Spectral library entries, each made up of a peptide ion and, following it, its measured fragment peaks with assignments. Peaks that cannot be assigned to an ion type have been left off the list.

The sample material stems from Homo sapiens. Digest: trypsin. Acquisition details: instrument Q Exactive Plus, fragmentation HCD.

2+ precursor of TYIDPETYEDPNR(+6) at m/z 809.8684
181.139 / 38 = y1
199.107 / 40 = int. PE-CO
227.103 / 61 = int. PE
237.124 / 999 = a2
265.119 / 604 = b2
360.192 / 40 = b3-H2O
375.210 / 32 = y3-NH3
392.236 / 513 = y3
493.228 / 66 = b4
507.264 / 63 = y4
554.755 / 66 = y9-H2O²⁺
563.760 / 172 = y9²⁺
636.303 / 71 = y5
735.283 / 45 = int. PETYED
799.368 / 91 = y6
900.415 / 181 = y7
1029.453 / 79 = y8
1126.512 / 890 = y9
1241.538 / 323 = y10
1354.624 / 177 = y11
Certainty: 0.99

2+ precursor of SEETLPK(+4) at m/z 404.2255
86.096 / 942 = Imm-L/I
102.055 / 189 = Imm-E
133.128 / 165 = y1-H2O
134.112 / 102 = y1-NH3
151.138 / 163 = y1
189.087 / 942 = a2
217.082 / 395 = b2
230.179 / 99 = y2-H2O
248.191 / 999 = y2
462.322 / 101 = y4
573.352 / 112 = y5-H2O
591.361 / 403 = y5
720.410 / 126 = y6
Certainty: 0.99

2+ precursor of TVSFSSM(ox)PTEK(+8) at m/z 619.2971
155.127 / 24 = y1
173.129 / 999 = a2
201.123 / 216 = b2
207.113 / 143 = int. SF-CO
235.108 / 27 = int. SF
270.145 / 53 = b3-H2O
284.170 / 19 = y2
288.156 / 43 = b3
368.194 / 29 = y3-NH3
464.262 / 35 = y4-H2O
482.272 / 210 = y4
629.305 / 28 = y5
652.339 / 30 = y6-CH4SO
716.341 / 52 = y6
739.371 / 91 = y7-CH4SO
803.372 / 161 = y7
886.445 / 52 = y8-CH4SO
950.440 / 54 = y8
973.473 / 301 = y9-CH4SO
1019.464 / 20 = y9-H2O
1037.471 / 258 = y9
Certainty: 0.99

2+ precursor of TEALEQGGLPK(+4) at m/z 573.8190
203.103 / 953 = a2
230.181 / 87 = y2-H2O
231.098 / 999 = b2
248.191 / 547 = y2
302.135 / 501 = b3
475.321 / 173 = y5
603.375 / 173 = y6
732.424 / 387 = y7
845.504 / 271 = y8
916.542 / 679 = y9
Certainty: 0.99